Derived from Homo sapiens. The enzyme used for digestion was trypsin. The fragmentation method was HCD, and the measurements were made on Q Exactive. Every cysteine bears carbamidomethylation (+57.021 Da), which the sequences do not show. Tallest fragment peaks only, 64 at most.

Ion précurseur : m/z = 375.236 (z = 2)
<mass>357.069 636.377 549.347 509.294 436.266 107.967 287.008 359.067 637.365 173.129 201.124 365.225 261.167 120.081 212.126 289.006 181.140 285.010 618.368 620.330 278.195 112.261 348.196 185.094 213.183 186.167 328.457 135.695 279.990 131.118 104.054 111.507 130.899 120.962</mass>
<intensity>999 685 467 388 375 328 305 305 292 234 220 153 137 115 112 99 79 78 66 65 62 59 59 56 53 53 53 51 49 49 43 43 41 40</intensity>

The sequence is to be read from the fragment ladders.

The precursor appears at m/z 375.236 with charge 2+; its neutral mass is 748.457 Da.

Series: y; read from: C-terminus; start: water plus a proton (19.018):
y1 181.140: +162.122 = R(+6.02)
y2 278.195: +97.055 = P
y3 365.225: +87.030 = S
y4 436.266: +71.041 = A
y5 549.347: +113.081 = L/I
y6 636.377: +87.030 = S
Between the last y ion and the whole peptide (MH+): 113.09 = L/I

The spectrum matches ISLASPR[+6.0201], whose calculated mass is 748.454 Da. The steps do not tell L from I, so the letters chosen there are not shown by the ladders.

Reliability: very likely, 95%
Fragment assignments:
y6: 636.377
y5: 549.347
y4: 436.266
a2: 173.129
b2: 201.124
y3: 365.225
y2-NH3: 261.167
y1: 181.140
y6-H2O: 618.368
y2: 278.195
y3-NH3: 348.196
int(SP): 185.094